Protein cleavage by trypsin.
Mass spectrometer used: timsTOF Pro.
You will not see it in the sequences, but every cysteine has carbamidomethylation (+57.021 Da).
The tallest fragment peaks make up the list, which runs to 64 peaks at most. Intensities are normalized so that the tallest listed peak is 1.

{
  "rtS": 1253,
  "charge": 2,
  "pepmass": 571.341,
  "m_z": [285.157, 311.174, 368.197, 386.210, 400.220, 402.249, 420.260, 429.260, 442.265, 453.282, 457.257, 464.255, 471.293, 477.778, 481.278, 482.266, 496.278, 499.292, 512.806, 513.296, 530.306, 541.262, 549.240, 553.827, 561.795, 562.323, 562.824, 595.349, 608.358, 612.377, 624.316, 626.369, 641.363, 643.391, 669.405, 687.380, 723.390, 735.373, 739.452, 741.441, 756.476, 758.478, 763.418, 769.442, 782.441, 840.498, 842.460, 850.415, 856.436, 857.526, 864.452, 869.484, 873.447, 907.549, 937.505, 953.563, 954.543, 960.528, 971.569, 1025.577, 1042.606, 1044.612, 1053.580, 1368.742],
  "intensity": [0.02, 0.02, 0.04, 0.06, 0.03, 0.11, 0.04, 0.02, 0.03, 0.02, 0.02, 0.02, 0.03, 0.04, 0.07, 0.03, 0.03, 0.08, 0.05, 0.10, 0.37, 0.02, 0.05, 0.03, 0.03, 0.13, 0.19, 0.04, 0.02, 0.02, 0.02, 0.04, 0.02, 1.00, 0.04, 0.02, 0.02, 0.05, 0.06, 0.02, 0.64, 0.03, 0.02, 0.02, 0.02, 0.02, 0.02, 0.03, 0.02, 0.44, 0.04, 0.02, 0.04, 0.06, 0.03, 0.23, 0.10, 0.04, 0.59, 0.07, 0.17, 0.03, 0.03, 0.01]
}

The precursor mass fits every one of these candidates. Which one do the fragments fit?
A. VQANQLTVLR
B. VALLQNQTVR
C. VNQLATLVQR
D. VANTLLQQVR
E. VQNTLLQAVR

VANTLLQQVR, labeled D. Matches (b and y ions) = 1 for A, 2 for B, 2 for C, 12 for D and 2 for E.

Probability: 99%
Assigned peaks: 402.249 y3, 530.306 y4, 643.391 y5, 756.476 y6, 857.526 y7, 429.260 y7^2+, 971.569 y8, 1042.606 y9, 285.157 b3, 386.210 b4, 499.292 b5, 612.377 b6, 626.369 y5-NH3, 739.452 y6-NH3, 840.498 y7-NH3, 420.260 y7-H2O^2+, 953.563 y8-H2O, 954.543 y8-NH3, 477.778 y8-NH3^2+, 1025.577 y9-NH3, 512.806 y9-H2O^2+, 513.296 y9-NH3^2+, 368.197 b4-H2O, 481.278 b5-H2O, 482.266 b5-NH3, 595.349 b6-NH3, 471.293 a5, 562.824 parent-NH3^2+, 400.220 int(ANTL), 442.265 int(NTLL)